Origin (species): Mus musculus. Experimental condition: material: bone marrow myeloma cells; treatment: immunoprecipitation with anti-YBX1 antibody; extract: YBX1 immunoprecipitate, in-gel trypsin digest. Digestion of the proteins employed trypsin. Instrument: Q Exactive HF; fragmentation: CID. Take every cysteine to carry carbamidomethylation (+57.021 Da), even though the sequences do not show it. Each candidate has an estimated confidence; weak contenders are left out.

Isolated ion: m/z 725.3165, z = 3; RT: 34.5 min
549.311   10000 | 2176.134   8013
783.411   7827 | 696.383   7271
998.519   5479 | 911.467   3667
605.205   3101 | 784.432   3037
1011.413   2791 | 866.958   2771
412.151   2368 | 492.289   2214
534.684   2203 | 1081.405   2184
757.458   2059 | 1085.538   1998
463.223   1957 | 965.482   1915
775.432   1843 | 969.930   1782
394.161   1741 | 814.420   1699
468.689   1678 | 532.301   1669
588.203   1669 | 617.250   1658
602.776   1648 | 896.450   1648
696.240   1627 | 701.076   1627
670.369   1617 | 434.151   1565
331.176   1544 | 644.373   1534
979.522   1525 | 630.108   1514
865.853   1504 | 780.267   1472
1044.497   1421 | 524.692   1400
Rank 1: [+42.0106]-SYTCNSGNYSSQSFGGFLR - fairly confident
Modifications: acetylation on the N-terminus
Bond coverage: 8 of 18
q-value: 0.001
Measured neutral mass: 2172.928 Da
Residues whose order the peaks leave open: S1-T3, C4-Y9, G16-R19
Assignments:
549.311   10000 y5 | 2176.134   8013 unassigned
783.411   7827 y7 | 696.383   7271 y6
998.519   5479 y9 | 911.467   3667 y8
605.205   3101 unassigned | 784.432   3037 unassigned
1011.413   2791 unassigned | 866.958   2771 unassigned
412.151   2368 unassigned | 492.289   2214 y4
534.684   2203 unassigned | 1081.405   2184 unassigned
757.458   2059 unassigned | 1085.538   1998 y10
463.223   1957 unassigned | 965.482   1915 unassigned
775.432   1843 unassigned | 969.930   1782 unassigned
394.161   1741 b3 | 814.420   1699 unassigned
468.689   1678 unassigned | 532.301   1669 unassigned
588.203   1669 unassigned | 617.250   1658 unassigned
602.776   1648 unassigned | 896.450   1648 unassigned
696.240   1627 unassigned | 701.076   1627 unassigned
670.369   1617 unassigned | 434.151   1565 unassigned
331.176   1544 unassigned | 644.373   1534 unassigned
979.522   1525 unassigned | 630.108   1514 unassigned
865.853   1504 unassigned | 780.267   1472 unassigned
1044.497   1421 unassigned | 524.692   1400 unassigned